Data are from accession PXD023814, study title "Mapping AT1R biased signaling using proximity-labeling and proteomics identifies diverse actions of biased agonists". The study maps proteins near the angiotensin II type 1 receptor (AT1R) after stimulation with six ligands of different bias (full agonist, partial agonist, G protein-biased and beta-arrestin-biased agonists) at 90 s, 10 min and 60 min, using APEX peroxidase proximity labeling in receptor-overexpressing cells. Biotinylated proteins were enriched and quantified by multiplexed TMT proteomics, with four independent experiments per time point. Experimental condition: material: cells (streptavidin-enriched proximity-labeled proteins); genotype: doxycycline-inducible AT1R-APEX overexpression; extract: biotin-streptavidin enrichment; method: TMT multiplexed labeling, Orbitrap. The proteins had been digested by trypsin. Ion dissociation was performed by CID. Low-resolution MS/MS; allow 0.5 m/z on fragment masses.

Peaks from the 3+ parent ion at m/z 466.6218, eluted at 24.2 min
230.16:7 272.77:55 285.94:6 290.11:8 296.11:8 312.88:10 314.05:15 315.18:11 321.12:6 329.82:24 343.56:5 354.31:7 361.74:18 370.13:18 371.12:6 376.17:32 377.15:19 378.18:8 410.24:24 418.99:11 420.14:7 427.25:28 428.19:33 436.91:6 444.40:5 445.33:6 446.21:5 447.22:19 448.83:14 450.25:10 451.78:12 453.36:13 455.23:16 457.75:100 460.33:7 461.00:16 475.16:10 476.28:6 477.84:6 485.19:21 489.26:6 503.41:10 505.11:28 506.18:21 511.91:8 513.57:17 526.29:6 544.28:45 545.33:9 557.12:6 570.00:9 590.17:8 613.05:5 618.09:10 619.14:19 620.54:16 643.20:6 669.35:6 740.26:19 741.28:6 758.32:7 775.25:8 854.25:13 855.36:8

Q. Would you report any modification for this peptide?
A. Yes, it has a TMT 6/10/11-plex tag on the N-terminus and a TMT 6/10/11-plex tag on K10.

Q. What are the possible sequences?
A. (tmt)-AAIPSANPAK(tmt), 0.99

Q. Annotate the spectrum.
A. y3++ at 272.77 | y4++ at 329.82 | b6-H2O++ at 361.74 | y1 at 376.17 | b7++ at 428.19 | y2 at 447.22 | y7++ at 457.75 | b3 at 485.19 | b9++ at 511.91 | y8++ at 513.57 | y3-H2O at 526.29 | y3 at 544.28 | y3 isotope at 545.33 | b5 at 669.35 | b6 at 740.26 | b6 isotope at 741.28

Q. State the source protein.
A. Programmed cell death 6-interacting protein (PDCD6IP, Q8WUM4), residues 532 to 541.

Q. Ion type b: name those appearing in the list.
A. b3, b5, b6, b7 and b9.

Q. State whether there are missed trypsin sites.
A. There are none.

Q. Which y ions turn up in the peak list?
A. y1, y2, y3, y4, y7 and y8.